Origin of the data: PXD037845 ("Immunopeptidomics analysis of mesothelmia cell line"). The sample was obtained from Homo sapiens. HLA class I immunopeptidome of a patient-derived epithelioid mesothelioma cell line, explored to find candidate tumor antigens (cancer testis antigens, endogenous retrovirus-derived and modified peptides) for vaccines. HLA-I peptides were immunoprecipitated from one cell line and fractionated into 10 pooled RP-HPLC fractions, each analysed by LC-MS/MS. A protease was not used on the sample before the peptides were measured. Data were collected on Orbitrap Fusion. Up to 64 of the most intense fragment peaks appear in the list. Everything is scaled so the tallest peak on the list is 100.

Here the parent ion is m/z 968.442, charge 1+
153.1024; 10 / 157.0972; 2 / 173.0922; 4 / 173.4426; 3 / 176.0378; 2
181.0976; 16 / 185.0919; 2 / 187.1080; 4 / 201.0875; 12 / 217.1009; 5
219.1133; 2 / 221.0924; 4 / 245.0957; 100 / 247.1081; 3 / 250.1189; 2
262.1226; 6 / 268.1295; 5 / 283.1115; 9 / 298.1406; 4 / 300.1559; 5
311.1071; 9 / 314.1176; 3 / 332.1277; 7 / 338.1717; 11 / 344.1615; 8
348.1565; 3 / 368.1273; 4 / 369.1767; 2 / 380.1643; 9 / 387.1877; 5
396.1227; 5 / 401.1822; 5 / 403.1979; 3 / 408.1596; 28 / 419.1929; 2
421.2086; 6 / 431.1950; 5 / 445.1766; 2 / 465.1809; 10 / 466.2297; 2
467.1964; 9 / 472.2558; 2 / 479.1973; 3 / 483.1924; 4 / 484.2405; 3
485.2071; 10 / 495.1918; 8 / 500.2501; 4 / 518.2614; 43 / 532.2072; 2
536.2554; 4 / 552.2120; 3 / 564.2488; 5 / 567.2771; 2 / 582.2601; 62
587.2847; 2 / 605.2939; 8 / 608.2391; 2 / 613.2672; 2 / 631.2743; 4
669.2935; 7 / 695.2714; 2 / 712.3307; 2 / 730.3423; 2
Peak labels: y3+ +YGV = 338.1717, y4+ +M(ox) = 485.2071, y5+ +P = 582.2601, y6+ +S = 669.2935, b2+ +AE = 201.0875, b3+ +V = 300.1559, b4+ +S = 387.1877, b5+ +P = 484.2405, b6+ +M(ox) = 631.2743, y2-H2O+ = 157.0972, y4-CH4SO+ = 421.2086, y4-H2O+ = 467.1964, y5-CH4SO+ = 518.2614, y6-CH4SO+ = 605.2939, b4-H2O+ = 369.1767, b5-H2O+ = 466.2297, b6-CH4SO+ = 567.2771, b6-H2O+ = 613.2672, b7-CH4SO+ = 730.3423, a2+ = 173.0922, internal-SPM(ox)-H2O = 314.1176, internal-SPM(ox) = 332.1277, internal-M(ox)YG = 368.1273, internal-PM(ox)Y = 408.1596, internal-VSPM(ox) = 431.1950, internal-PM(ox)YG = 465.1809, internal-SPM(ox)Y = 495.1918
Peptide: AEVSPM(ox)YGV
Assignment confidence: 99%
Modifications: oxidation on M6; Formula: C42H65N9O15S; Calculated monoisotopic mass: 967.4321 Da; Matched intensity: 51%; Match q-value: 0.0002; Protein: Growth hormone-inducible transmembrane protein (GHITM, Q9H3K2); Taxon: Homo sapiens; Measured neutral mass: 967.435 Da